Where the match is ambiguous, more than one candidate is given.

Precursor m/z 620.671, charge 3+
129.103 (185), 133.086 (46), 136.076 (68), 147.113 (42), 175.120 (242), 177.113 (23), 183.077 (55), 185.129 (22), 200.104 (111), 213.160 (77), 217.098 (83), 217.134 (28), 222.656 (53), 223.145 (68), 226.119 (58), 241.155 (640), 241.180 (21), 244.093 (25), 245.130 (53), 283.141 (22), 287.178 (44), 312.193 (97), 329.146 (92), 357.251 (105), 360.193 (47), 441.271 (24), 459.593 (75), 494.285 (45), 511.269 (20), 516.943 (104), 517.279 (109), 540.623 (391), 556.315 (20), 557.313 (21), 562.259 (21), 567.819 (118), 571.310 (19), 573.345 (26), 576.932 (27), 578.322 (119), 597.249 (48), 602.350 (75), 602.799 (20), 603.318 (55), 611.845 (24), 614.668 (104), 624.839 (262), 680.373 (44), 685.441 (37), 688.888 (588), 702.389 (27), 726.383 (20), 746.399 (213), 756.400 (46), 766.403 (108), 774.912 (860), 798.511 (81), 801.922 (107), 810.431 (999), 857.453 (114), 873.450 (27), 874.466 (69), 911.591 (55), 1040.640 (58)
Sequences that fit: {"(fo)-VLAGDKNFITAEELRR": 0.85}
PTMs: formylation on the N-terminus | Chemical formula: C81H134N24O26 | Calculated mass: 1858.9901 Da | Share of listed intensity explained: 75% | Backbone bonds with an ion: 11 of 15 | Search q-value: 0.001 | Order not fixed by the main ion series: V1-L2, I9-A11, L14-R15
Peak identities: y14²⁺ 810.431, y13²⁺ 774.912, b2 241.155, y11²⁺ 688.888, y14³⁺ 540.623, y10²⁺ 624.839, y1 175.120, y12²⁺ 746.399, y9²⁺ 567.819, y7-NH3 857.453, y13³⁺ isotope 517.279, y13-NH3²⁺ 766.403, y14-NH3²⁺ 801.922, precursor-H2O³⁺ 614.668, y13³⁺ 516.943, b3 312.193, a2 213.160, b2-H2O 223.145, y3²⁺ 222.656, y6-NH3 756.400, y8²⁺ 494.285, y11-NH3²⁺ 680.373, y4²⁺ 287.178, b8 873.450, y5 702.389, y4 573.345, int AGD 244.093, int LA 185.129, b7 726.383

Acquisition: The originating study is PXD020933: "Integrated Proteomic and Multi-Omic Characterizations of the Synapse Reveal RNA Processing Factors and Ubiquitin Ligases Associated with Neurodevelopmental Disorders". The study covers Homo sapiens and Mus musculus. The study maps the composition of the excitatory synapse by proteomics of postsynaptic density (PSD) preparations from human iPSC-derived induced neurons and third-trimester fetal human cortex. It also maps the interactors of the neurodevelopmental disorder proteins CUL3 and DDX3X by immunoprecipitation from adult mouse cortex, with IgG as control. Proteolytic enzyme: trypsin. MS instrument: Q Exactive | fragmentation: HCD.